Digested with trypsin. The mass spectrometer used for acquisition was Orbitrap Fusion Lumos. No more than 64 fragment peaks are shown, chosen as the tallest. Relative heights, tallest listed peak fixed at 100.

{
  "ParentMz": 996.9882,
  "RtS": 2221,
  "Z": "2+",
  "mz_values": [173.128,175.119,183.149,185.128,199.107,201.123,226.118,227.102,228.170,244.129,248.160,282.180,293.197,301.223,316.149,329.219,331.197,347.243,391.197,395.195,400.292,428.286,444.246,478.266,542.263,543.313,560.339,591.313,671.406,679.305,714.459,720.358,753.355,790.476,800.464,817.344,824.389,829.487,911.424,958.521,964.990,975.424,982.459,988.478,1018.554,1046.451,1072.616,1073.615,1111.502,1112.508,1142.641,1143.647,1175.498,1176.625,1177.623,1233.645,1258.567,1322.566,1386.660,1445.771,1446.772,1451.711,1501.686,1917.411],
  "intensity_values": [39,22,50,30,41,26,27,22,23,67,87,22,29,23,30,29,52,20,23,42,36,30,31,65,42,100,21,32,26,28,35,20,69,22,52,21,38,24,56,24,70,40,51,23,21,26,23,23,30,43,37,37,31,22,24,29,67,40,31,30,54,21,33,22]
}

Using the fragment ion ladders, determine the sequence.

In neutral form, the 2+ precursor at m/z 996.9882 has a mass of 1991.962 Da.

y ladder, read from the C-terminal end, beginning with water plus a proton (19.018):
y2 248.160: +229.142 = possibly K + T
y3 395.195: +147.035 = M(+15.99)
y4 542.263: +147.068 = F
y(n) 975.424: +433.161 = a gap, left open
y(n) 1046.451: +71.027 = A
y(n) 1175.498: +129.047 = E
y(n) 1322.566: +147.068 = F
MH+ exceeds the last y ion by 670.40, corresponding to a gap, left open

From a start of one proton (1.007), the b ions read from the N-terminal end:
b2 228.170: +227.163 = possibly K + V
b3 329.219: +101.049 = T
b4 428.286: +99.067 = V
b5 543.313: +115.027 = D
b6 671.406: +128.093 = K
b(n) 1018.554: +347.148 = a gap, left open
b(n) 1176.625: +158.071 = possibly A + S, or G + T
b(n) 1233.645: +57.020 = G
b(n) 1451.711: +218.066 = possibly A + M(+15.99), or M + S

Result: <gap 227.163>TVDKFEA<gap 158.071>G<gap 218.066>FM[Oxidation]<gap 229.142>, incomplete where a mass is shown.

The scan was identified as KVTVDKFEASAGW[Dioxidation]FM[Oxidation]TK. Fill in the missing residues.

The gap of 227.163 is KV, calculated 227.163.
The gap of 158.071 is SA, calculated 158.069.
The gap of 218.066 is W[Dioxidation], calculated 218.069.
The gap of 229.142 is TK, calculated 229.143.
The whole peptide comes to 1991.966 Da, against 1991.962 measured.

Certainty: 0.90
Fragment annotation: 248.160 [y2 +TK] | 395.195 [y3 +M[Oxidation]] | 542.263 [y4 +F] | 975.424 [y8] | 1046.451 [y9 +A] | 1175.498 [y10 +E] | 1322.566 [y11 +F] | 228.170 [b2 +KV] | 329.219 [b3 +T] | 428.286 [b4 +V] | 543.313 [b5 +D] | 671.406 [b6 +K] | 1018.554 [b9 +FEA] | 1176.625 [b11 +SA] | 1233.645 [b12 +G] | 1451.711 [b13 +W[Dioxidation]] | 331.197 [y3-CH4SO] | 478.266 [y4-CH4SO] | 753.355 [y6-CH4SO] | 824.389 [y7-CH4SO] | 911.424 [y8-CH4SO] | 982.459 [y9-CH4SO] | 1111.502 [y10-CH4SO] | 1258.567 [y11-CH4SO] | 1386.660 [y12-CH4SO] | 1501.686 [y13-CH4SO] | 800.464 [b7-H2O] | 301.223 [a3] | 400.292 [a4] | 964.990 [precursor-CH4SO(2+)] | 988.478 [precursor-NH3(2+)] | 316.149 [internal-TVD] | 391.197 [internal-DKF] | 444.246 [internal-TVDK] | 1177.623 [b11 iso1]